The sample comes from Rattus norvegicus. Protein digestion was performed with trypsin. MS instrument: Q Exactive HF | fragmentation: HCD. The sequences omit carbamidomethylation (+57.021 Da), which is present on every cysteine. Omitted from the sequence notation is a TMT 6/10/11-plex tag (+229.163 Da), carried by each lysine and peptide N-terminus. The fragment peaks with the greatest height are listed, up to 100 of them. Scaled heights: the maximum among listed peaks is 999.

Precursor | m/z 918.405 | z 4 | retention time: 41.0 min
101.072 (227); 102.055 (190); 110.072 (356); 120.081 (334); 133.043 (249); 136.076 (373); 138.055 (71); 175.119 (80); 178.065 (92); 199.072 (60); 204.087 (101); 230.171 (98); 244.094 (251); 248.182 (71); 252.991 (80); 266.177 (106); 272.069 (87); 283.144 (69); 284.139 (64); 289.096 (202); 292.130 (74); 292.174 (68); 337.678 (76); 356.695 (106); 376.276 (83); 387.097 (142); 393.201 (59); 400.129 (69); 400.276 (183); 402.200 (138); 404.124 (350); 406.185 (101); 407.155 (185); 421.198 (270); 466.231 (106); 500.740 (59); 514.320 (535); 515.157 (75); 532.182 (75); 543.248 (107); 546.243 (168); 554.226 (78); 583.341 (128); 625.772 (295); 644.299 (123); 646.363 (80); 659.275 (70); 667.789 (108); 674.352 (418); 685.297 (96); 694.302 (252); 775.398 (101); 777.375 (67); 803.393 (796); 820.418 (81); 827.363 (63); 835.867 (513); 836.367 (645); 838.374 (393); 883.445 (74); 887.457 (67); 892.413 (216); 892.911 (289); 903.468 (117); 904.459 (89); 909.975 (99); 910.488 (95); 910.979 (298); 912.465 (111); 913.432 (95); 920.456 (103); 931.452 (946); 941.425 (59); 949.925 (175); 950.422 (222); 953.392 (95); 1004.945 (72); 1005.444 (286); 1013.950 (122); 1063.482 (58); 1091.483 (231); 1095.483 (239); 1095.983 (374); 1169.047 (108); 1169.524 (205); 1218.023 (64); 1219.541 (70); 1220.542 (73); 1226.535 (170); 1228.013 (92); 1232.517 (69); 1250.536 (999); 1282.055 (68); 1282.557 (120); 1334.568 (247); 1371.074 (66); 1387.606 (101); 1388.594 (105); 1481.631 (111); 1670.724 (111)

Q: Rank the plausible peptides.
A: GLNCEQCQDFYQDLPWHPAEDGHTHACR [very high, 99%]

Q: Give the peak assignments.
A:
| m/z | ion |
|---|---|
| 175.12 | y1 |
| 406.19 | y3 |
| 543.25 | y4 |
| 644.30 | y5 |
| 838.37 | y7 |
| 953.39 | y8 |
| 1250.54 | y11 |
| 625.77 | y11++ |
| 1387.61 | y12 |
| 694.30 | y12++ |
| 1670.72 | y14 |
| 835.87 | y14++ |
| 892.41 | y15++ |
| 949.93 | y16++ |
| 1013.95 | y17++ |
| 1095.48 | y18++ |
| 1226.54 | y20++ |
| 400.28 | b2 |
| 514.32 | b3 |
| 674.35 | b4 |
| 803.39 | b5 |
| 931.45 | b6 |
| 1091.48 | b7 |
| 1219.54 | b8 |
| 1334.57 | b9 |
| 1481.63 | b10 |
| 1232.52 | y11-H2O |
| 685.30 | y12-H2O++ |
| 827.36 | y14-NH3++ |
| 1004.95 | y17-H2O++ |
| 1005.44 | y17-NH3++ |
| 1218.02 | y20-NH3++ |
| 1282.06 | y21-NH3++ |
| 913.43 | b6-H2O |
| 775.40 | a5 |
| 1063.48 | a7 |
| 244.09 | internal QD |
| 284.14 | internal PW |
| 289.10 | internal QC |
| 292.13 | internal YQ |
| 404.12 | internal NCE |
| 407.16 | internal YQD |
| 421.20 | internal PWH |
| 532.18 | internal NCEQ |
| 554.23 | internal QDFY |
| 101.07 | Imm-Q |
| 102.06 | Imm-E |
| 110.07 | Imm-H |
| 120.08 | Imm-F |
| 133.04 | Imm-C(cam) |
| 136.08 | Imm-Y |
| 230.17 | intact tag |
| 836.37 | y14++ isotope |
| 892.91 | y15++ isotope |
| 950.42 | y16++ isotope |
| 1095.98 | y18++ isotope |
| 1220.54 | b8 isotope |
| 1282.56 | y21-NH3++ isotope |